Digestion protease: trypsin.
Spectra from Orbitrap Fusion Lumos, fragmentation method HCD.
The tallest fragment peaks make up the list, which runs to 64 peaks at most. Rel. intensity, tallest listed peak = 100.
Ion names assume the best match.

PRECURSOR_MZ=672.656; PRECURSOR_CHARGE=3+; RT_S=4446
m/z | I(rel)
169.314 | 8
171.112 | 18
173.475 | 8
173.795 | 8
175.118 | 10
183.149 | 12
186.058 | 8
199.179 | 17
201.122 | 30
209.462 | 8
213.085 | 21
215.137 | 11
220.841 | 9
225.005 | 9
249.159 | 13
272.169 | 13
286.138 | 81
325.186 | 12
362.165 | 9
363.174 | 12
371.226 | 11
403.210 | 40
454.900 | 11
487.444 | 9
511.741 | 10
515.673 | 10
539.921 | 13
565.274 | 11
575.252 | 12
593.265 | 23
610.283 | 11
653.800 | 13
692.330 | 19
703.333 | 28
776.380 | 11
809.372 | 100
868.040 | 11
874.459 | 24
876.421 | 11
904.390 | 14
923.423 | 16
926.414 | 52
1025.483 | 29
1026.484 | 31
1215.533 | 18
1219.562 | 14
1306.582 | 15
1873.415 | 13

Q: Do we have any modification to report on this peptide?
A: Yes, the peptide has carbamidomethylation on H9.

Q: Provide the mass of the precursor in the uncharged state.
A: 2014.946 Da, i.e. (m/z − 1.00728) × 3.

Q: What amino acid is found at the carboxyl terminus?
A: Arginine, symbol R.

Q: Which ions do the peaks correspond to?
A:
171.112: b2
175.118: y1
213.085: internal PD
272.169: y2
286.138: b3
403.210: y3
593.265: internal PDVSH[+57.0215]
610.283: y9²⁺
653.800: y10²⁺
692.330: internal PDVSH[+57.0215]V
703.333: y11²⁺
809.372: y13²⁺
923.423: y15²⁺
926.414: y7
1025.483: y8
1026.484: y8 13C
1219.562: y9
1306.582: y10

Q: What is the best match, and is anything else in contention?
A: {"GIDIPDVSH[+57.0215]VFNFDMPR": "probable"}

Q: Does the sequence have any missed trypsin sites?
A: There are none.

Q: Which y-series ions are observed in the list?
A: y1, y2, y3, y7, y8, y9, y10, y11, y13 and y15.

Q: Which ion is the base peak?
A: m/z 809.372 corresponds to y13²⁺, i.e. the last 13 residues (PDVSHVFNFDMPR), charge 2+.

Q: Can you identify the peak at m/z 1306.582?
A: The peak at m/z 1306.582 comes from y10, that is, the last 10 residues (SHVFNFDMPR), charge 1+.